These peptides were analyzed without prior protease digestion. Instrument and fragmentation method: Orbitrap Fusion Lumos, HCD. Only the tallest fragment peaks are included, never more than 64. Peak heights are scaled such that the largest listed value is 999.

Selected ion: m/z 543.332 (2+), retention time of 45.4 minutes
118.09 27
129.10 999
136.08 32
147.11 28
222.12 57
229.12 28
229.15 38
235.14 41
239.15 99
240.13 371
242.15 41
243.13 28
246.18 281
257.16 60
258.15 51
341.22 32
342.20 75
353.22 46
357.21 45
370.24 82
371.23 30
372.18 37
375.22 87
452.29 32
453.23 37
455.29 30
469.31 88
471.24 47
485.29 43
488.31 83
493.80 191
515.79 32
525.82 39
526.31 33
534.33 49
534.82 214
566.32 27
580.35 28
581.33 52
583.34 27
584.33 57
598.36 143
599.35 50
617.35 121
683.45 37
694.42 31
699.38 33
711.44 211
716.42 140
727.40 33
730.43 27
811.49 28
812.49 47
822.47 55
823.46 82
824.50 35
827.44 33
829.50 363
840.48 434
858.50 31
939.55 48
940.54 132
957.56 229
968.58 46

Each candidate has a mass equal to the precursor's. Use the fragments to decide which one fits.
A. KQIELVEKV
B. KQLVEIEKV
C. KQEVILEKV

Answer: B, KQLVEIEKV.

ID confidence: confident
Marked peaks:
- y1, 118.09
- y2, 246.18
- y3, 375.22
- y4, 488.31
- y5, 617.35
- y6, 716.42
- y7, 829.50
- y8, 957.56
- b2, 257.16
- b3, 370.24
- b4, 469.31
- b5, 598.36
- b6, 711.44
- b7, 840.48
- b8, 968.58
- y2-NH3, 229.15
- y3-H2O, 357.21
- y5-H2O, 599.35
- y7-H2O, 811.49
- y8-H2O, 939.55
- y8-NH3, 940.54
- b2-H2O, 239.15
- b2-NH3, 240.13
- b3-NH3, 353.22
- b4-NH3, 452.29
- b5-H2O, 580.35
- b5-NH3, 581.33
- b7-H2O, 822.47
- b7-NH3, 823.46
- a6, 683.45
- a7, 812.49
- prec-H2O++, 534.33
- prec-NH3++, 534.82
- int. VE, 229.12
- int. QL, 242.15
- int. EI, 243.13
- int. EK, 258.15
- int. QLV, 341.22
- int. LVE, 342.20
- int. IEK, 371.23
- int. EIE, 372.18
- int. LVEI, 455.29
- int. VEIE, 471.24